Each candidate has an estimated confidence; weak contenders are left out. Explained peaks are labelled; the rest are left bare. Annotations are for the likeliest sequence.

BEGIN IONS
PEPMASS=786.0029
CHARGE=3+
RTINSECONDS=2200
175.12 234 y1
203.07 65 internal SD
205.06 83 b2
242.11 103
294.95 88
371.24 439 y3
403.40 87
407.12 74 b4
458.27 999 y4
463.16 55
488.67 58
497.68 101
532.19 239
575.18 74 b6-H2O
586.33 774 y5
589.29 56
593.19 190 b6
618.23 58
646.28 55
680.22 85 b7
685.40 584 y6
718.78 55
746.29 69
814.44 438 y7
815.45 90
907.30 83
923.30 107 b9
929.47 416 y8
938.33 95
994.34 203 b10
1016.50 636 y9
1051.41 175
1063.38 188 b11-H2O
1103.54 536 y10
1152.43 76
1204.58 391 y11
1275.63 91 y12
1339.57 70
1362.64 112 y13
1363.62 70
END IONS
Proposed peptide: M(ox)GSDGESDQASATSSDEVQSPVR
Assignment confidence: very strong
PTMs: oxidation on M1
Chemical formula: C90H146N28O44S
Matched intensity: 80%
Precursor neutral mass: 2354.987 Da

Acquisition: organism=Homo sapiens. Protease used: trypsin. Spectra were acquired by HCD fragmentation.